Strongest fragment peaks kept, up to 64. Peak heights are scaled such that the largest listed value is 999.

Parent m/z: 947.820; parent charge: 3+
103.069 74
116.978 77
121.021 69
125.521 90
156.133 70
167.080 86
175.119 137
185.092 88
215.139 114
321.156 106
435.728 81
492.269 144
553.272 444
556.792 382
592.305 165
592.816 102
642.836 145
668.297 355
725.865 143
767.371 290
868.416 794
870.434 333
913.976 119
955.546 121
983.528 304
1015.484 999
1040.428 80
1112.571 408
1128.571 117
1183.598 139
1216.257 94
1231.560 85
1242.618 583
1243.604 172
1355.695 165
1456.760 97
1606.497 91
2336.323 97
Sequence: DRPSLGPFLEATTTLNLFTVDQSYR
ID confidence: 99%
PTMs: none; Chemical formula: C127H197N33O41; Calculated monoisotopic mass: 2840.4345 Da; Intensity explained: 83%; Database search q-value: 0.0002; From protein: Cadherin-related family member 2 (CDHR2, Q9BYE9); Taxon: Homo sapiens; Measured neutral mass: 2840.438 Da; Residues whose order the peaks leave open: D1-F8, Q22-Y24
Fragment ions: 167.080 [int. PS-H2O] | 175.119 [y1+] | 185.092 [int. PS] | 215.139 [int. TL] | 321.156 [y2-NH3+] | 435.728 [b8++] | 492.269 [b9++] | 553.272 [y4+] | 556.792 [b10++] | 592.305 [b11++] | 642.836 [b12++] | 668.297 [y5+] | 767.371 [y6+] | 868.416 [y7+] | 870.434 [b8+] | 913.976 [b17++] | 983.528 [b9+] | 1015.484 [y8+] | 1112.571 [b10+] | 1128.571 [y9+] | 1183.598 [b11+] | 1242.618 [y10+] | 1355.695 [y11+] | 1456.760 [y12+]

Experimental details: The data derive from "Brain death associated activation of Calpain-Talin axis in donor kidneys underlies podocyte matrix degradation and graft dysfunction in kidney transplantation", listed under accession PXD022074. The sample material stems from Homo sapiens. The proteins underwent trypsin digestion. The instrument in this experiment was Q Exactive HF.